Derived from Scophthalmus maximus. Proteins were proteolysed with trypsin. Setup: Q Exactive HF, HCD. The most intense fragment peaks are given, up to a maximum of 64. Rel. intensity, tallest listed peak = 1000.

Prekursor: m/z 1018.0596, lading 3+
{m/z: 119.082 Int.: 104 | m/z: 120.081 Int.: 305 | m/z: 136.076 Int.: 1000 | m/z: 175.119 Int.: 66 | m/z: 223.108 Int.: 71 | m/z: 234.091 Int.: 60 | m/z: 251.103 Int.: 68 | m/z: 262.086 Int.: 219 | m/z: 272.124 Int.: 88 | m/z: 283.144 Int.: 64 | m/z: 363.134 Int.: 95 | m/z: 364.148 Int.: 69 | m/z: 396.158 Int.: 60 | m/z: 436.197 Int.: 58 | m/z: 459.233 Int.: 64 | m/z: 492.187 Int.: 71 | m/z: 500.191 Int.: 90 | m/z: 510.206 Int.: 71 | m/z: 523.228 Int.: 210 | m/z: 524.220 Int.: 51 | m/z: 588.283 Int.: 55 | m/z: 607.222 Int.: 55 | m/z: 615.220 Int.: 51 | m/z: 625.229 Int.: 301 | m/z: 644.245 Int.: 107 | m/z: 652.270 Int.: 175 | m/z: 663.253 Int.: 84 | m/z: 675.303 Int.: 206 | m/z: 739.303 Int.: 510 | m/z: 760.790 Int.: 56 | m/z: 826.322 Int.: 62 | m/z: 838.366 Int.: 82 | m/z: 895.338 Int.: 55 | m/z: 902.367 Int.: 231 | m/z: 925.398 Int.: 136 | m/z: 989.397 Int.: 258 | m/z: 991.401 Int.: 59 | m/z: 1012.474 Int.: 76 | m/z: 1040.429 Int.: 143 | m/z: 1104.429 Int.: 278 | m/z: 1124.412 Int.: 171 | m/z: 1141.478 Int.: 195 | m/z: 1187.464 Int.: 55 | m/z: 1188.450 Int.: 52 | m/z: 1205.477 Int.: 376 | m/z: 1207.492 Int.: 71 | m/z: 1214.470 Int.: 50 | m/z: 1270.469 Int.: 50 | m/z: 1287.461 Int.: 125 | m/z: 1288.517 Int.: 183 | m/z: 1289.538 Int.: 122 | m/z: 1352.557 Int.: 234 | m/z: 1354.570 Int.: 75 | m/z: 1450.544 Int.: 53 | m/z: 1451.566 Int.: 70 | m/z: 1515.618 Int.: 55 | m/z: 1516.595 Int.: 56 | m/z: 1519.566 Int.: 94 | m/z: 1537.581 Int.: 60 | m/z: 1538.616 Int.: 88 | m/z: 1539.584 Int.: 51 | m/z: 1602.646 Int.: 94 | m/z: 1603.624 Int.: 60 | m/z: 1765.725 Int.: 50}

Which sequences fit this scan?
TC(+57.02)TFDPNC(+57.02)QYYSYFTDSYSESNM(+15.99)R
How sure: 99%
Not ruled out: nothing close

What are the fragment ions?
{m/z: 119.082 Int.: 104 ? | m/z: 120.081 Int.: 305 Imm-F | m/z: 136.076 Int.: 1000 Imm-Y | m/z: 175.119 Int.: 66 y(1) | m/z: 223.108 Int.: 71 YS-28 internal | m/z: 234.091 Int.: 60 a(2) | m/z: 251.103 Int.: 68 YS internal | m/z: 262.086 Int.: 219 b(2) | m/z: 272.124 Int.: 88 ? | m/z: 283.144 Int.: 64 ? | m/z: 363.134 Int.: 95 b(3) | m/z: 364.148 Int.: 69 TFD internal | m/z: 396.158 Int.: 60 ? | m/z: 436.197 Int.: 58 y(3) | m/z: 459.233 Int.: 64 y(4)-64 | m/z: 492.187 Int.: 71 b(4)-18 | m/z: 500.191 Int.: 90 PNC(+57.02)Q internal | m/z: 510.206 Int.: 71 b(4) | m/z: 523.228 Int.: 210 y(4) | m/z: 524.220 Int.: 51 ? | m/z: 588.283 Int.: 55 ? | m/z: 607.222 Int.: 55 b(5)-18 | m/z: 615.220 Int.: 51 C(+57.02)QYY internal | m/z: 625.229 Int.: 301 b(5) | m/z: 644.245 Int.: 107 ? | m/z: 652.270 Int.: 175 y(5) | m/z: 663.253 Int.: 84 PNC(+57.02)QY internal | m/z: 675.303 Int.: 206 y(6)-64 | m/z: 739.303 Int.: 510 y(6) | m/z: 760.790 Int.: 56 ? | m/z: 826.322 Int.: 62 PNC(+57.02)QYY internal | m/z: 838.366 Int.: 82 y(7)-64 | m/z: 895.338 Int.: 55 ? | m/z: 902.367 Int.: 231 y(7) | m/z: 925.398 Int.: 136 y(8)-64 | m/z: 989.397 Int.: 258 y(8) | m/z: 991.401 Int.: 59 ? | m/z: 1012.474 Int.: 76 ? | m/z: 1040.429 Int.: 143 y(9)-64 | m/z: 1104.429 Int.: 278 y(9) | m/z: 1124.412 Int.: 171 b(9) | m/z: 1141.478 Int.: 195 y(10)-64 | m/z: 1187.464 Int.: 55 y(10)-18 | m/z: 1188.450 Int.: 52 y(10)-17 | m/z: 1205.477 Int.: 376 y(10) | m/z: 1207.492 Int.: 71 ? | m/z: 1214.470 Int.: 50 y(19)^2+ | m/z: 1270.469 Int.: 50 b(10)-17 | m/z: 1287.461 Int.: 125 b(10) | m/z: 1288.517 Int.: 183 ? | m/z: 1289.538 Int.: 122 ? | m/z: 1352.557 Int.: 234 y(11) | m/z: 1354.570 Int.: 75 ? | m/z: 1450.544 Int.: 53 b(11) | m/z: 1451.566 Int.: 70 ? | m/z: 1515.618 Int.: 55 y(12) | m/z: 1516.595 Int.: 56 ? | m/z: 1519.566 Int.: 94 b(12)-18 | m/z: 1537.581 Int.: 60 b(12) | m/z: 1538.616 Int.: 88 ? | m/z: 1539.584 Int.: 51 ? | m/z: 1602.646 Int.: 94 y(13) | m/z: 1603.624 Int.: 60 ? | m/z: 1765.725 Int.: 50 y(14)}

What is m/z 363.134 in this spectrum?
The identity of the m/z 363.134 peak is b(3): the first 3 residues (TCT), charge 1+.

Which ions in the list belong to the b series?
b2, b3, b4, b5, b9, b10, b11 and b12.

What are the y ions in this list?
y1, y3, y4, y5, y6, y7, y8, y9, y10, y11, y12, y13, y14 and y19.

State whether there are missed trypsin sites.
The peptide contains none.